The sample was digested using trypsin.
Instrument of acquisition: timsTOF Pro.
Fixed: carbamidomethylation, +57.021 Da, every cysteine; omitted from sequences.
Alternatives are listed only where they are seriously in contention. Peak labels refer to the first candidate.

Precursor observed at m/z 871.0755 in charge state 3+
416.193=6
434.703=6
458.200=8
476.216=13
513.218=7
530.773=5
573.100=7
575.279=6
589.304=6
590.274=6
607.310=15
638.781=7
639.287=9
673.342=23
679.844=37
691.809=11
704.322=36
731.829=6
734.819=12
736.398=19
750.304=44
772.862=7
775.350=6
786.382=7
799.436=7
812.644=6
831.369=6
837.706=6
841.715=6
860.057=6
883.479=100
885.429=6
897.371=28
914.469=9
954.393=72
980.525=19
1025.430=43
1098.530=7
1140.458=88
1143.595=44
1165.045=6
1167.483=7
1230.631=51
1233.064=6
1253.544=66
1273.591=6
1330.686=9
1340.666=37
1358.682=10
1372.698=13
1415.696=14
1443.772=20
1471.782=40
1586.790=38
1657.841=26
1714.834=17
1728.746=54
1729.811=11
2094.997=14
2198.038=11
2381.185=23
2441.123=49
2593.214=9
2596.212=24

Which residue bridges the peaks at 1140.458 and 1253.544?
That is a gap of 113.086, so it matches leucine or isoleucine (L/I) (residue mass 113.084).

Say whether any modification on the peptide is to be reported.
No modification to report.

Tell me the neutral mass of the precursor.
That works out to 2610.205 Da: (m/z − 1.00728) × 3.

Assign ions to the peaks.
y6	590.274
y7	750.304
y8	897.371
y9	954.393
y10	1025.430
y10(2+)	513.218
y11	1140.458
y12	1253.544
y14(2+)	734.819
y16	1728.746
y19	2094.997
y20(2+)	1098.530
y22	2441.123
b4	416.193
b6	673.342
b8	883.479
b9	980.525
b10	1143.595
b11	1230.631
b12	1358.682
b12(2+)	679.844
b13	1471.782
b13(2+)	736.398
b14	1586.790
b15	1657.841
b16	1714.834
b23(2+)	1233.064
b11-17(2+)	607.310
b12-18	1340.666
a12	1330.686
a13	1443.772
internal PYSQID	704.322

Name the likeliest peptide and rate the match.
AVNMTRPIPYSQIDAGFCDGDGVK
Probability: 0.99
Also possible: none close

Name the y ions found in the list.
y6, y7, y8, y9, y10, y11, y12, y14, y16, y19, y20 and y22.

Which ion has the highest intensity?
For m/z 883.479, the assignment is b8: the first 8 residues (AVNMTRPI), charge 1+.